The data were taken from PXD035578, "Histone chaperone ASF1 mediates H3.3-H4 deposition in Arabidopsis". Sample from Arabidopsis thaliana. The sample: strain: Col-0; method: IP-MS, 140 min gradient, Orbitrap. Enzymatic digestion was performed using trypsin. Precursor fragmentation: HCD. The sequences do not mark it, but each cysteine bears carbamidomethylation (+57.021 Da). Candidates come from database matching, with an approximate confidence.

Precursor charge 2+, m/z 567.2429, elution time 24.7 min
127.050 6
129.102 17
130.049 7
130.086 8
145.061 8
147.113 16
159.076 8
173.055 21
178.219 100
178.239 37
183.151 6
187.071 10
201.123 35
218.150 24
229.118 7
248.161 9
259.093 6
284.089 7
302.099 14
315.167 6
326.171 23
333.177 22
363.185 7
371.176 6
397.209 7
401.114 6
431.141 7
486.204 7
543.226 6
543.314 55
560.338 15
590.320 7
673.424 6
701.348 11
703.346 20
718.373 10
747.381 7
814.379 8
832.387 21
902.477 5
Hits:
- DGEECPLDAK | 0.99
Modified residues: only the fixed ones | Precursor error: +0.5 ppm | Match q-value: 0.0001 | Neutral mass: 1132.471 Da
Matched peaks: 129.10 -> y1-H2O, 130.09 -> y1-NH3, 145.06 -> a2, 147.11 -> y1, 159.08 -> internal-GE-CO, 173.06 -> b2, 187.07 -> internal-GE, 201.12 -> y2-NH3, 218.15 -> y2, 229.12 -> internal-LD, 259.09 -> internal-EE, 284.09 -> b3-H2O, 302.10 -> b3, 315.17 -> y3-H2O, 326.17 -> internal-PLD, 333.18 -> y3, 371.18 -> internal-CPL, 397.21 -> internal-PLDA, 431.14 -> b4, 486.20 -> internal-CPLD, 543.31 -> y5, 703.35 -> y6, 814.38 -> y7-H2O, 832.39 -> y7